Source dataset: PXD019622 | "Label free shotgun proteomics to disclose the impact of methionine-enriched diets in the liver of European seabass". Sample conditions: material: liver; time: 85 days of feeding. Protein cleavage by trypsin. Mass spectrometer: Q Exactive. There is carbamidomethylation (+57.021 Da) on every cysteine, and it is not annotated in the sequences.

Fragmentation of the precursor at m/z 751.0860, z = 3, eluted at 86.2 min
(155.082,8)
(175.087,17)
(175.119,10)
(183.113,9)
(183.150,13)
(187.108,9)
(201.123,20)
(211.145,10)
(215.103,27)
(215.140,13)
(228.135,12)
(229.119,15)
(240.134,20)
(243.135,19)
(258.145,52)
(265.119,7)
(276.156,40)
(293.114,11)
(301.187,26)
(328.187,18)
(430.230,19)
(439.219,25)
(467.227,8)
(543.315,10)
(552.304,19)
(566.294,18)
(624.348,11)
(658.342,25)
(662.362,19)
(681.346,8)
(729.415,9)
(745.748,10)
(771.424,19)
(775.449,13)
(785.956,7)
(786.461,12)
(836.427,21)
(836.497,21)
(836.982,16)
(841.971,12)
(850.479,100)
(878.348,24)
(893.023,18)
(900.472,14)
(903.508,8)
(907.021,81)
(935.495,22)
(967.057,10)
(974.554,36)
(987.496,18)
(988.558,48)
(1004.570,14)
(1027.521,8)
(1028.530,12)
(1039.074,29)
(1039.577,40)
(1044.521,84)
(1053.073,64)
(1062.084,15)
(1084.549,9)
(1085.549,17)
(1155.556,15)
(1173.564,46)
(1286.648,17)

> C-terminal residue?
Residue: lysine (K).

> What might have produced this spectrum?
- RIQTYLQSTRPIIELYEK (99%)

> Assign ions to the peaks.
PI-CO internal = 183.15 | PI internal = 211.15 | IE-CO internal = 215.14 | IE internal = 243.14 | y2-H2O = 258.15 | TY internal = 265.12 | y2 = 276.16 | YE internal = 293.11 | LQST internal = 430.23 | y3 = 439.22 | y4 = 552.30 | b10 2+ = 624.35 | b5 = 662.36 | y5 = 681.35 | b12 2+ = 729.42 | b6 = 775.45 | b13 2+ = 785.96 | b13 2+ 13C = 786.46 | b14-NH3 2+ = 841.97 | b14 2+ = 850.48 | b7 = 903.51 | b15 2+ = 907.02 | b16 2+ = 988.56 | y8 = 1004.57 | y17-H2O 2+ = 1039.07 | y17-H2O 2+ 13C = 1039.58 | b17 2+ = 1053.07

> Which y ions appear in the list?
y2, y3, y4, y5 and y8.